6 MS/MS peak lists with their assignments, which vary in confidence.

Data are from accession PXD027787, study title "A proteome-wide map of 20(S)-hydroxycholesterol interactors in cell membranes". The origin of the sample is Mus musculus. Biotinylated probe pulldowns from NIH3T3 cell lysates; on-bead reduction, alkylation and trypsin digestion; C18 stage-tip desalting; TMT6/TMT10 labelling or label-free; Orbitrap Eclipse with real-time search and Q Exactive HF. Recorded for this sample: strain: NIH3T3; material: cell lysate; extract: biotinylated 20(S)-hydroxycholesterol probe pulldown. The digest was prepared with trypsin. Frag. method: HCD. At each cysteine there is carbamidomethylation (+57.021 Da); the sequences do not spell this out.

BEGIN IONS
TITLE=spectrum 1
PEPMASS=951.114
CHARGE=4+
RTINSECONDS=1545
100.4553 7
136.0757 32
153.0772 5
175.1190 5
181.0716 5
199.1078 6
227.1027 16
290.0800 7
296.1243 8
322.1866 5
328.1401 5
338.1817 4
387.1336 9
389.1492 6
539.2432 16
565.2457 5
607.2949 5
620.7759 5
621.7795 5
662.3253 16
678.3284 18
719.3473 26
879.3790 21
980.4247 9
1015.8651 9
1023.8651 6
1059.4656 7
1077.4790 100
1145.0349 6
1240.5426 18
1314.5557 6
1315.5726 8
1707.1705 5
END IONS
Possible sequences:
1. [+43.0058]-HFVCDHDRDCADGSDESPECEYPTCGPNEFR | 0.40
Peak annotations: immonium Y (136.0757) | a(1) (153.0772) | y(1) (175.1190) | b(1) (181.0716) | internal PT (199.1078) | internal PE (227.1027) | internal EC (290.0800) | y(2) (322.1866) | b(2) (328.1401) | internal PEC (387.1336) | y(9)²⁺ (539.2432) | y(10)²⁺ (620.7759) | y(5) (662.3253) | y(6) (719.3473) | y(7) (879.3790) | y(8) (980.4247) | b(17)²⁺ (1023.8651) | y(9)-H2O (1059.4656) | y(9) (1077.4790) | y(10) (1240.5426)

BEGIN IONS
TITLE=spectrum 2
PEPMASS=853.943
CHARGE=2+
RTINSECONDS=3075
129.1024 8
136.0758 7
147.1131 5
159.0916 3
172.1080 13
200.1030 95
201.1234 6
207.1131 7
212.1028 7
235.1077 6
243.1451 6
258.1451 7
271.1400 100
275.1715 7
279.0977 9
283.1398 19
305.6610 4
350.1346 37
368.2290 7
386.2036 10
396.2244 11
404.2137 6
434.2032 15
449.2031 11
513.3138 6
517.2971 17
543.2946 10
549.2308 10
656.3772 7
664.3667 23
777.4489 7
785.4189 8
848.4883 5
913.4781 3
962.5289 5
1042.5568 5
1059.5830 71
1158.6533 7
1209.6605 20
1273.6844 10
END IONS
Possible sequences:
1. [+43.0058]-GVAYDVPNAIFLEQK | 0.90
Theoretical neutral mass: 1705.8675 Da | Bond coverage: 13 of 14 | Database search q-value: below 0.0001
Peak annotations: y(1)-H2O (129.1024) | immonium Y (136.0758) | y(1) (147.1131) | a(2) (172.1080) | b(2) (200.1030) | internal AY-CO (207.1131) | internal PN (212.1028) | internal AY (235.1077) | a(3) (243.1451) | y(2)-NH3 (258.1451) | b(3) (271.1400) | y(2) (275.1715) | internal YD (279.0977) | internal PNA (283.1398) | internal AYD (350.1346) | y(3)-H2O (386.2036) | internal PNAI (396.2244) | y(3) (404.2137) | b(4) (434.2032) | internal VAYD (449.2031) | y(4) (517.2971) | internal PNAIF (543.2946) | b(5) (549.2308) | internal PNAIFL (656.3772) | y(5) (664.3667) | y(6) (777.4489) | y(7) (848.4883) | y(8) (962.5289) | y(9)-NH3 (1042.5568) | y(9) (1059.5830) | y(10) (1158.6533) | y(11) (1273.6844)

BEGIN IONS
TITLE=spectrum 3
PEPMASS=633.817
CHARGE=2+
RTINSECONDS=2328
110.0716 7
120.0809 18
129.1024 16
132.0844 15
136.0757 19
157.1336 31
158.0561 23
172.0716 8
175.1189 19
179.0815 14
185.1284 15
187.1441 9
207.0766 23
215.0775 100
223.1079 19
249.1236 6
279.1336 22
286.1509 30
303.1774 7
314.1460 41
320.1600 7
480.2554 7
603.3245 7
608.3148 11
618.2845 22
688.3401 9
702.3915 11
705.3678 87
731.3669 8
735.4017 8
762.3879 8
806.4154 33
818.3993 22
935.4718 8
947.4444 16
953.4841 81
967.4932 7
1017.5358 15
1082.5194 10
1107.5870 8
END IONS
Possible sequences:
1. [+43.0058]-GGGVFTPGAAFSR | 0.90
Theoretical neutral mass: 1265.6153 Da | Bond coverage: 8 of 12 | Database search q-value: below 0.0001
Peak annotations: immonium F (120.0809) | b(2) (158.0561) | y(1) (175.1189) | b(3) (215.0775) | internal FT (249.1236) | a(4) (286.1509) | b(4) (314.1460) | y(4) (480.2554) | y(6) (608.3148) | y(7)-NH3 (688.3401) | y(7) (705.3678) | y(8) (806.4154) | y(9)-H2O (935.4718) | y(9) (953.4841)

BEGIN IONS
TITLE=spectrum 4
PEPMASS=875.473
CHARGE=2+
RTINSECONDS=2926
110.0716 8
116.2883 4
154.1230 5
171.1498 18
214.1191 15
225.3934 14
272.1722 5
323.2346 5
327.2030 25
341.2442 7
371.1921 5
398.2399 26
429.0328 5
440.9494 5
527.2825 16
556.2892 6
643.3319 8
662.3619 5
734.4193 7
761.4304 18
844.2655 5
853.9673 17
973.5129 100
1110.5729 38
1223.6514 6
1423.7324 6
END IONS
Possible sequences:
1. [+43.0058]-IGLAELHPDVFATAPR | 0.90
Theoretical neutral mass: 1748.9210 Da | Bond coverage: 9 of 15 | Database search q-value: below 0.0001
Peak annotations: immonium H (110.0716) | b(2) (214.1191) | y(2) (272.1722) | b(3) (327.2030) | internal GLAE (371.1921) | b(4) (398.2399) | b(5) (527.2825) | y(6) (662.3619) | y(7) (761.4304) | y(9) (973.5129) | y(10) (1110.5729) | y(11) (1223.6514) | y(13) (1423.7324)

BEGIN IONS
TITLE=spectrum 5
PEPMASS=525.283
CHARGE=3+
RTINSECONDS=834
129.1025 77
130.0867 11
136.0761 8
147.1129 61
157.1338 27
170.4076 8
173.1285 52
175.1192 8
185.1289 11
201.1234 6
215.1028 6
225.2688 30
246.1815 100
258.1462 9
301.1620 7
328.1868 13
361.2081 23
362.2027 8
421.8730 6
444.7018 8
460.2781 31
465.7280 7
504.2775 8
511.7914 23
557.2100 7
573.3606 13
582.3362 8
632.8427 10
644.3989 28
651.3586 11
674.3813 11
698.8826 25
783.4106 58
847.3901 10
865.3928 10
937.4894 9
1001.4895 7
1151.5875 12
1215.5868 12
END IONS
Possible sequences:
1. IGSRPASNM[+15.9949]AIVDVK | 0.99
Theoretical neutral mass: 1572.8294 Da | Bond coverage: 9 of 14 | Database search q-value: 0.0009
Peak annotations: y(1)-H2O (129.1025) | y(1)-NH3 (130.0867) | y(1) (147.1129) | internal AI-CO (157.1338) | internal AI (185.1289) | internal VD (215.1028) | y(2) (246.1815) | b(3) (258.1462) | internal GSR (301.1620) | internal IVD (328.1868) | y(3) (361.2081) | y(4) (460.2781) | b(9)²⁺ (465.7280) | y(5) (573.3606) | b(6) (582.3362) | y(6) (644.3989) | b(7)-H2O (651.3586) | b(8) (783.4106) | b(10)-CH4SO (937.4894) | b(10) (1001.4895)

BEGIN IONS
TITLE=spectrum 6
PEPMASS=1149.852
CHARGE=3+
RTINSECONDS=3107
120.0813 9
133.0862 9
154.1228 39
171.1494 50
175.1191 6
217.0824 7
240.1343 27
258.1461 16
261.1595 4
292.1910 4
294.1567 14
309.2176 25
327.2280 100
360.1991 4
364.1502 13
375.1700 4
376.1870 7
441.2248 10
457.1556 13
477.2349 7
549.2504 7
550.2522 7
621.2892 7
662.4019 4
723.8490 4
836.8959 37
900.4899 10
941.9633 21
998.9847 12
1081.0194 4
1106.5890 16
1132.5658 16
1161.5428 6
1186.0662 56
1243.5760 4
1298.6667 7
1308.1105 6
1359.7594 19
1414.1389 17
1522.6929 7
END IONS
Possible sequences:
1. [+43.0058]-TIFDTPDEDPNYNPLPEERPGGFAWGEGQR | 0.40
Peak annotations: immonium F (120.0813) | y(1) (175.1191) | b(2)-H2O (240.1343) | b(2) (258.1461) | y(3) (360.1991) | internal FDT (364.1502) | internal IFD (376.1870) | internal PDED (457.1556) | internal IFDT (477.2349) | b(5) (621.2892) | y(13)²⁺ (723.8490) | y(15)²⁺ (836.8959) | y(17)²⁺ (941.9633) | y(18)²⁺ (998.9847) | y(11) (1161.5428) | y(21)²⁺ (1186.0662) | y(22)²⁺ (1243.5760) | y(23)²⁺ (1308.1105) | y(25)²⁺ (1414.1389)